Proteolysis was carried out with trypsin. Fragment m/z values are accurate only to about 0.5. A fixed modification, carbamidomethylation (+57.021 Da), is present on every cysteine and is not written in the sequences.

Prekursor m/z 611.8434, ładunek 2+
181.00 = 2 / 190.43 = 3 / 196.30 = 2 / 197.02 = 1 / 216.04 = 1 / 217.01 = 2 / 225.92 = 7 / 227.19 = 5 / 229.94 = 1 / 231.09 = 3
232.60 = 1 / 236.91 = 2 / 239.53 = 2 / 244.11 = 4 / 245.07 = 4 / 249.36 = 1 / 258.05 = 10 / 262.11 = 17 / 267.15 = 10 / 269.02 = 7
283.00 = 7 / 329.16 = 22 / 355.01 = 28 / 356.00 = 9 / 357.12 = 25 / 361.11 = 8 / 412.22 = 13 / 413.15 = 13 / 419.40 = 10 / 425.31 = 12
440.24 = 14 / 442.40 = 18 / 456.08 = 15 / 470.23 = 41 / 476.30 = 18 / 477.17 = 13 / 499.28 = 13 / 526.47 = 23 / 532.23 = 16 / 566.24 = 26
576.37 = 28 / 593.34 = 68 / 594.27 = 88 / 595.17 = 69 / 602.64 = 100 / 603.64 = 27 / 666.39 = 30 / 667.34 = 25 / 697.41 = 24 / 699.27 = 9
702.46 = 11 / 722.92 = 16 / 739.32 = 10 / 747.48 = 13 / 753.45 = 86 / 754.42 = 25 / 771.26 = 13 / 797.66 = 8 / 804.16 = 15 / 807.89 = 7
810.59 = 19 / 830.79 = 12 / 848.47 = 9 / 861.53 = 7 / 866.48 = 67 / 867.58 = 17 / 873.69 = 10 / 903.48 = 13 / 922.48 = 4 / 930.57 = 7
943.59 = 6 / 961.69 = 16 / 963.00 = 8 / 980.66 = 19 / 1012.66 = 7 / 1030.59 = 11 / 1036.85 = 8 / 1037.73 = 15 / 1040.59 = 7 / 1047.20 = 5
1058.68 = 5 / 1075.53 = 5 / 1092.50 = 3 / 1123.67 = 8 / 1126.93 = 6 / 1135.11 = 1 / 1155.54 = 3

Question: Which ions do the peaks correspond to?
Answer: 262.11: y(2) +SR | 476.30: y(4) +TL | 666.39: y(5) +W[Trp->Kynurenin] | 753.45: y(6) +S | 866.48: y(7) +L | 1123.67: y(10) +SGL | 357.12: b(4) | 470.23: b(5) +L | 747.48: b(7) +SW[Trp->Kynurenin] | 848.47: b(8) +T | 245.07: y(2)-NH3 | 943.59: b(9)-H2O | 1030.59: b(10)-H2O | 329.16: a(4) | 602.64: parent-H2O(2+) | 754.42: y(6) M+1 | 867.58: y(7) M+1

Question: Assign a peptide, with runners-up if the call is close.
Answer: VSGLLSW[Trp->Kynurenin]TLSR, probability 0.90

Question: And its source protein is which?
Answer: Cytosolic iron-sulfur assembly component 2A (CIAO2A, Q9H5X1), residues 4 to 14.

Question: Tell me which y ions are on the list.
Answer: y2, y4, y5, y6, y7 and y10.